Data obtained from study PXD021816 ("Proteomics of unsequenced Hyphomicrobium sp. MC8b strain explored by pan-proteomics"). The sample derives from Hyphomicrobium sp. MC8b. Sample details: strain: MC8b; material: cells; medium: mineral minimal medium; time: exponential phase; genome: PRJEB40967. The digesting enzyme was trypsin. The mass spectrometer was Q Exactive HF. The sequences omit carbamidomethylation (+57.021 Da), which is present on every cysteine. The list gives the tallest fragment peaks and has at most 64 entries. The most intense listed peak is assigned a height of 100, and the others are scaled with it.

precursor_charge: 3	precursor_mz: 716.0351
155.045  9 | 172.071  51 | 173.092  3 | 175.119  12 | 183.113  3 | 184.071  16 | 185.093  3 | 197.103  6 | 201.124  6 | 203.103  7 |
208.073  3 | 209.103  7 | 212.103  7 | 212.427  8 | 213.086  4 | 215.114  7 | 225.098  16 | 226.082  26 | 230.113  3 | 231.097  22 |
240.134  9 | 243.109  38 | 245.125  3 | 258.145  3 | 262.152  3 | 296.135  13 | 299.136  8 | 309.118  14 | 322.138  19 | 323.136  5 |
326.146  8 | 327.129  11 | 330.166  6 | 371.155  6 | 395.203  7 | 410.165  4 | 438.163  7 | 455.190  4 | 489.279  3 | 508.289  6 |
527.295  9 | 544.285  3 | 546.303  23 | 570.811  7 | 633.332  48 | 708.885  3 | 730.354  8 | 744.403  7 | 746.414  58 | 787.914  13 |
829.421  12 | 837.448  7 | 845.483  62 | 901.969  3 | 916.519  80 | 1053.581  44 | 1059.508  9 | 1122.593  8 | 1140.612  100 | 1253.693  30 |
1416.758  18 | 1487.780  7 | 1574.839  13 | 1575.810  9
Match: NGATEVSAYISHAVLSGGAVSR - 99%
Modifications: none; Formula: C91H148N28O32; Calculated mass: 2145.0814 Da; Precursor mass error: +0.9 ppm; Bonds covered: 18 of 21; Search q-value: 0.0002; Neutral mass: 2145.083 Da
Fragment assignments: {"175.119": "y1", "262.152": "y2", "489.279": "y5", "546.303": "y6", "633.332": "y7", "746.414": "y8", "845.483": "y9", "916.519": "y10", "1053.581": "y11", "527.295": "y11 2+", "1140.612": "y12", "570.811": "y12 2+", "1253.693": "y13", "1416.758": "y14", "708.885": "y14 2+", "1487.780": "y15", "744.403": "y15 2+", "1574.839": "y16", "787.914": "y16 2+", "837.448": "y17 2+", "901.969": "y18 2+", "172.071": "b2", "243.109": "b3", "829.421": "b17 2+", "245.125": "y2-NH3", "1122.593": "y12-H2O", "155.045": "b2-NH3", "225.098": "b3-H2O", "226.082": "b3-NH3", "326.146": "b4-H2O", "327.129": "b4-NH3", "455.190": "b5-H2O", "215.114": "a3", "173.092": "internal AT", "183.113": "internal IS-H2O", "201.124": "internal IS", "203.103": "internal TE-CO", "209.103": "internal HA", "212.103": "internal GAT-H2O", "213.086": "internal TE-H2O", "230.113": "internal GAT", "231.097": "internal TE", "240.134": "internal VSA-H2O", "258.145": "internal VSA", "296.135": "internal SHA", "322.138": "internal SAY", "330.166": "internal TEV", "395.203": "internal SHAV"}